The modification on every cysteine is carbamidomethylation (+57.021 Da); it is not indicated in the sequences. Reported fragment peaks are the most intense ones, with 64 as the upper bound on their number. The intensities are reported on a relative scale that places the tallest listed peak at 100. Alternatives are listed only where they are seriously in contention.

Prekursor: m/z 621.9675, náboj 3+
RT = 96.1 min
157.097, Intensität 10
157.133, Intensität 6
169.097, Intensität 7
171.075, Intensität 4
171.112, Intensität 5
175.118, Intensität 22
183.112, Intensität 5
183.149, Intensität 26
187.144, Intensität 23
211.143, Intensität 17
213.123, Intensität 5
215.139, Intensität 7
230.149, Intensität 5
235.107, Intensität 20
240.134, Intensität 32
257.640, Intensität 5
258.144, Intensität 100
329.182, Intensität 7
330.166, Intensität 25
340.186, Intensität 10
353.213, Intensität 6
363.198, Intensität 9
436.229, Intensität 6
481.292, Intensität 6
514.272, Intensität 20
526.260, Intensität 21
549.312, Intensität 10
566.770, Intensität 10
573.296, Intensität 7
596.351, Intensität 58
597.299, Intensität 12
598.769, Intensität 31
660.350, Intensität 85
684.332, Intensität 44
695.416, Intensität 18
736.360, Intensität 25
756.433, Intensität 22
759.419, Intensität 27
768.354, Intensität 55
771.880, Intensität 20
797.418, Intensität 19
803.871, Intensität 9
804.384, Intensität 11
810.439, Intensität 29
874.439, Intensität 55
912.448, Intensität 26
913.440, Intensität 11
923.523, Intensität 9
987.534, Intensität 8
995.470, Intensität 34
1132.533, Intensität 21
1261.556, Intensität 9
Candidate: SGIAPIEHM[Oxidation]DLSAYSTR
P(correct): 0.99
Molecular formula: C79H126N22O28S
Error: -1.4 ppm
Backbone bonds with an ion: 10 of 16
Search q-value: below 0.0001
Neutral mass: 1862.881 Da
Stretches of unproven order: S1-I3, P5-E7, H8-M9, S15-T16
Peak annotations: 175.118: y1; 230.149: a3; 240.134: b3-H2O; 258.144: b3; 329.182: b4; 340.186: int(PIE); 363.198: y3; 526.260: y4; 566.770: y10-CH4SO++; 597.299: y5; 598.769: y10++; 684.332: y6; 736.360: y13-CH4SO++; 768.354: y13++; 771.880: y14-CH4SO++; 797.418: y7; 803.871: y14++; 912.448: y8; 995.470: y9-CH4SO; 1132.533: y10-CH4SO
Another precursor seems to contribute: GVTIDVPAM[Oxidation]VAR [z=2] - 157.097: b2; 660.350: y6; 759.419: y7; 874.439: y8; 987.534: y9

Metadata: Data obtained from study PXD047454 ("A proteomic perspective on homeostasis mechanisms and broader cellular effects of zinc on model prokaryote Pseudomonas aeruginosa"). The biological source of the sample is Pseudomonas aeruginosa PAO1. Conditions of this sample: material: cells; medium: M9 minimal medium; time: 16 h (mid-log phase). The peptides result from digestion with trypsin. The experiment used Q Exactive as its mass spectrometer.